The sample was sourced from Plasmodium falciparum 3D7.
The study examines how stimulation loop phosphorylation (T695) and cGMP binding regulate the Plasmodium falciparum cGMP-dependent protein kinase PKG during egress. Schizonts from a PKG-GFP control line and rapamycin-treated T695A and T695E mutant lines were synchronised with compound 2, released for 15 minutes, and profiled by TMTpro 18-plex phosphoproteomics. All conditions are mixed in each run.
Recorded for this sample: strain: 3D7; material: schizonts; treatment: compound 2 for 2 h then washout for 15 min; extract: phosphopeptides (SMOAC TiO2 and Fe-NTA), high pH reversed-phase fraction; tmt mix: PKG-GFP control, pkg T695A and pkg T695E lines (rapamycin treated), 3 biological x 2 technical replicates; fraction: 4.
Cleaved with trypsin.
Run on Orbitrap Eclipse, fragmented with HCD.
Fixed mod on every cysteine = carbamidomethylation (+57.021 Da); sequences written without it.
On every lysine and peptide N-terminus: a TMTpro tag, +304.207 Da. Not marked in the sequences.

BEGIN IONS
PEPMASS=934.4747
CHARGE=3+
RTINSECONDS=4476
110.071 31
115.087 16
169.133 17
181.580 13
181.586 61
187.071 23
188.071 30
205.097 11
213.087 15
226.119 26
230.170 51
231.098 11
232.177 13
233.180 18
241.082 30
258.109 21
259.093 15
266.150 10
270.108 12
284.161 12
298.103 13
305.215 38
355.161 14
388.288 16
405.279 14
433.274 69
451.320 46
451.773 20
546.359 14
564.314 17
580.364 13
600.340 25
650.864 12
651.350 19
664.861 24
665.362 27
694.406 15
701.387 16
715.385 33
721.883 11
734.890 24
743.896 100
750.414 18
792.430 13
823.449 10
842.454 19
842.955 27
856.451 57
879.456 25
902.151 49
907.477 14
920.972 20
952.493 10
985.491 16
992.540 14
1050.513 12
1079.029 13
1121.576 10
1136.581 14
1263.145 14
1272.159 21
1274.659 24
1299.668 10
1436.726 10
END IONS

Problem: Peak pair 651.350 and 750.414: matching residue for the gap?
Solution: The residue matching the gap of 99.064 is valine (V), residue mass 99.068.

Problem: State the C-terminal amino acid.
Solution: The residue is lysine (K).

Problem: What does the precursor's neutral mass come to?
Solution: 2800.402 Da = 3 × (m/z − 1.00728).

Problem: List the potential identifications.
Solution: QMSVELES[+79.9663]EKEENEK
Match probability: 99%
Next best: none

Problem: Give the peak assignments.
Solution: 305.215 whole tag, 405.279 a1, 433.274 b1, 451.320 y1, 564.314 b2, 580.364 y2, 651.350 b3, 694.406 y3, 750.414 b4, 823.449 y4, 856.451 y9-H3PO4++, 879.456 b5, 952.493 y5, 992.540 b6, 1121.576 b7

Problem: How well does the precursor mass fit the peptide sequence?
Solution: theoretical_mz=934.4747; error=0.0 ppm.